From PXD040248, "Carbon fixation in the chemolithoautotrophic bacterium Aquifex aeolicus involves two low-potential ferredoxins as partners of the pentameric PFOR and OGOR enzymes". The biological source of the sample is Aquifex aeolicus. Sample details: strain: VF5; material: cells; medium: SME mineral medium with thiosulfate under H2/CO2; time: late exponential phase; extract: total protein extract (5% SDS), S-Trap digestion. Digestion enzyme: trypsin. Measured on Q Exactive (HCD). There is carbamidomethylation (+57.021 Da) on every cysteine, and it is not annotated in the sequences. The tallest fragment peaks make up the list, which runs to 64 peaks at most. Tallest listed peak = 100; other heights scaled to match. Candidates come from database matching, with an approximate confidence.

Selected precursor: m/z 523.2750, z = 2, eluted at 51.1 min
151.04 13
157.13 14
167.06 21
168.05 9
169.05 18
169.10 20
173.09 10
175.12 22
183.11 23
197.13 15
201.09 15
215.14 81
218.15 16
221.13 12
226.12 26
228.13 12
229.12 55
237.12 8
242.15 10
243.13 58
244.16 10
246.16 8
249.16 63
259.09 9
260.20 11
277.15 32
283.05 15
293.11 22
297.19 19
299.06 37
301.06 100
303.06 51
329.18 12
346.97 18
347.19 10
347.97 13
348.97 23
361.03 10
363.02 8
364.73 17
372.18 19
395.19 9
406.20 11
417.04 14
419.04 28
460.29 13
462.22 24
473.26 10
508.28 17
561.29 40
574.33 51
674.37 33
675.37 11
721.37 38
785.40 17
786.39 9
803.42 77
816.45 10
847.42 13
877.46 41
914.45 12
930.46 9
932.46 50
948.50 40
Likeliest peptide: IEEIVDEAK (high)
Mods: none; Calculated monoisotopic mass: 1044.5339 Da; Mass error: +1.5 ppm; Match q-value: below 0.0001; Protein match: Ribosomal protein uS12 methylthiotransferase RimO (rimO, O67016); Precursor neutral mass: 1044.535 Da
Fragment matches: y2 +AK 218.15 | y3 +E 347.19 | y4 +D 462.22 | y5 +V 561.29 | y6 +I 674.37 | y7 +E 803.42 | y8 +E 932.46 | b2 +IE 243.13 | b3 +E 372.18 | y3-H2O 329.18 | y7-H2O 785.40 | y7-NH3 786.39 | y8-H2O 914.45 | a2 215.14